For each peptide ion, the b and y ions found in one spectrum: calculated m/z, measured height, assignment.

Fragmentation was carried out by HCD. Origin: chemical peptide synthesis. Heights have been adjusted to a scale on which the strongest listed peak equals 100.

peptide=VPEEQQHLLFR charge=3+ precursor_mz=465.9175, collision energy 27
BEGIN PEAKS
(175.119 m/z, 2.4) y1+
(197.128 m/z, 2.4) b2+
(322.187 m/z, 4.8) y2+
(343.211 m/z, 2.4) y5++
(435.271 m/z, 14.3) y3+
(535.791 m/z, 14.3) y8++
(548.355 m/z, 11.9) y4+
(600.312 m/z, 35.7) y9++
(648.838 m/z, 100.0) y10++
(685.414 m/z, 7.1) y5+
(813.473 m/z, 4.8) y6+
(1070.574 m/z, 2.4) y8+
END PEAKS

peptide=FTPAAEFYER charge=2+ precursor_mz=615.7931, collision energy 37
BEGIN PEAKS
(175.119 m/z, 33.0) y1+
(249.123 m/z, 15.0) b2+
(304.162 m/z, 6.0) y2+
(467.225 m/z, 13.0) y3+
(488.250 m/z, 4.0) b5+
(491.735 m/z, 20.0) y8++
(614.293 m/z, 46.0) y4+
(743.336 m/z, 33.0) y5+
(814.373 m/z, 100.0) y6+
(885.410 m/z, 94.0) y7+
(982.463 m/z, 77.0) y8+
(1083.510 m/z, 1.0) y9+
END PEAKS

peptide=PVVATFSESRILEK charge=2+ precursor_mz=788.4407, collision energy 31
BEGIN PEAKS
(147.113 m/z, 15.0) y1+
(197.128 m/z, 100.0) b2+
(276.155 m/z, 10.0) y2+
(296.197 m/z, 62.0) b3+
(367.234 m/z, 29.0) b4+
(389.239 m/z, 8.0) y3+
(468.282 m/z, 11.0) b5+
(502.324 m/z, 3.0) y4+
(537.783 m/z, 11.0) b10++
(554.803 m/z, 2.0) y9++
(594.325 m/z, 9.0) b11++
(605.327 m/z, 6.0) y10++
(615.350 m/z, 4.0) b6+
(640.846 m/z, 10.0) y11++
(650.867 m/z, 3.0) b12++
(658.425 m/z, 4.0) y5+
(690.380 m/z, 55.0) y12++
(702.382 m/z, 2.0) b7+
(715.388 m/z, 13.0) b13++
(739.914 m/z, 12.0) y13++
(745.457 m/z, 16.0) y6+
(831.425 m/z, 2.0) b8+
(874.499 m/z, 10.0) y7+
(961.531 m/z, 44.0) y8+
(1074.558 m/z, 5.0) b10+
(1108.600 m/z, 47.0) y9+
(1187.642 m/z, 7.0) b11+
(1209.647 m/z, 59.0) y10+
(1280.684 m/z, 60.0) y11+
(1300.726 m/z, 10.0) b12+
(1379.753 m/z, 45.0) y12+
(1429.769 m/z, 11.0) b13+
(1478.821 m/z, 4.0) y13+
END PEAKS

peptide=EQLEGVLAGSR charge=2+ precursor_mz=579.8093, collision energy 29
BEGIN PEAKS
(175.119 m/z, 4.0) y1+
(258.108 m/z, 37.0) b2+
(262.151 m/z, 2.0) y2+
(319.172 m/z, 22.0) y3+
(371.193 m/z, 7.0) b3+
(390.210 m/z, 33.0) y4+
(451.259 m/z, 3.0) y9++
(500.235 m/z, 2.0) b4+
(503.294 m/z, 66.0) y5+
(602.362 m/z, 14.0) y6+
(656.325 m/z, 1.0) b6+
(659.383 m/z, 100.0) y7+
(788.426 m/z, 76.0) y8+
(901.510 m/z, 70.0) y9+
END PEAKS

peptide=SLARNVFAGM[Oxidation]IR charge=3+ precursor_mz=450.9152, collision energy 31
BEGIN PEAKS
(175.119 m/z, 12.0) y1+
(201.123 m/z, 21.0) b2+
(214.634 m/z, 4.0) b4++
(246.634 m/z, 1.0) y4++
(271.656 m/z, 3.0) b5++
(282.152 m/z, 3.0) y5++
(288.203 m/z, 6.0) y2+
(321.190 m/z, 8.0) b6++
(355.686 m/z, 2.0) y6++
(428.262 m/z, 48.0) b4+
(435.238 m/z, 5.0) y3+
(492.260 m/z, 58.0) y4+
(540.293 m/z, 4.0) y9++
(542.305 m/z, 54.0) b5+
(563.297 m/z, 100.0) y5+
(575.811 m/z, 87.0) y10++
(632.353 m/z, 6.0) y11++
(641.373 m/z, 81.0) b6+
(710.365 m/z, 27.0) y6+
(788.441 m/z, 15.0) b7+
(809.434 m/z, 1.0) y7+
(859.478 m/z, 3.0) b8+
(923.477 m/z, 2.0) y8+
END PEAKS

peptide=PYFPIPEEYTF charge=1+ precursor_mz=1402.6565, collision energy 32
BEGIN PEAKS
(261.123 m/z, 65.0) b2+
(267.134 m/z, 7.0) y2+
(408.192 m/z, 61.0) b3+
(505.245 m/z, 59.0) b4+
(618.329 m/z, 28.0) b5+
(785.335 m/z, 100.0) y6+
(844.424 m/z, 4.0) b7+
(973.467 m/z, 5.0) b8+
(995.472 m/z, 18.0) y8+
(1142.540 m/z, 9.0) y9+
END PEAKS

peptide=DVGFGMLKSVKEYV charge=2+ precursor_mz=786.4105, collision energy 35
BEGIN PEAKS
(118.086 m/z, 17.0) y1+
(215.103 m/z, 86.0) b2+
(272.124 m/z, 100.0) b3+
(281.150 m/z, 63.0) y2+
(410.192 m/z, 5.0) y3+
(419.193 m/z, 7.0) b4+
(476.214 m/z, 18.0) b5+
(483.287 m/z, 3.0) y8++
(538.287 m/z, 36.0) y4+
(548.807 m/z, 3.0) y9++
(577.318 m/z, 12.0) y10++
(607.254 m/z, 12.0) b6+
(637.356 m/z, 16.0) y5+
(646.339 m/z, 28.0) b12++
(650.852 m/z, 8.0) y11++
(679.363 m/z, 20.0) y12++
(720.339 m/z, 11.0) b7+
(724.388 m/z, 16.0) y6+
(727.871 m/z, 13.0) b13++
(728.897 m/z, 4.0) y13++
(852.483 m/z, 24.0) y7+
(935.466 m/z, 17.0) b9+
(965.567 m/z, 15.0) y8+
(1034.534 m/z, 11.0) b10+
(1096.607 m/z, 4.0) y9+
(1153.629 m/z, 19.0) y10+
(1162.629 m/z, 5.0) b11+
(1291.672 m/z, 7.0) b12+
(1357.718 m/z, 8.0) y12+
END PEAKS

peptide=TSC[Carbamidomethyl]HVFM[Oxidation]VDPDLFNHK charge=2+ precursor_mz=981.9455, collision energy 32
BEGIN PEAKS
(147.113 m/z, 4.0) y1+
(284.172 m/z, 26.0) y2+
(349.118 m/z, 4.0) b3+
(398.215 m/z, 22.0) y3+
(486.177 m/z, 71.0) b4+
(545.283 m/z, 15.0) y4+
(547.226 m/z, 2.0) b9++
(585.245 m/z, 86.0) b5+
(653.266 m/z, 2.0) b11++
(658.367 m/z, 31.0) y5+
(732.313 m/z, 27.0) b6+
(773.394 m/z, 3.0) y6+
(807.890 m/z, 8.0) y13++
(840.363 m/z, 2.0) b14++
(870.447 m/z, 100.0) y7+
(879.349 m/z, 18.0) b7+
(887.906 m/z, 4.0) y14++
(908.893 m/z, 2.0) b15++
(931.422 m/z, 2.0) y15++
(978.417 m/z, 12.0) b8+
(985.474 m/z, 17.0) y8+
(1084.542 m/z, 10.0) y9+
(1093.444 m/z, 35.0) b9+
(1231.578 m/z, 8.0) y10+
(1305.524 m/z, 7.0) b11+
(1378.646 m/z, 24.0) y11+
(1418.608 m/z, 3.0) b12+
(1477.714 m/z, 7.0) y12+
(1565.676 m/z, 2.0) b13+
(1679.719 m/z, 5.0) b14+
END PEAKS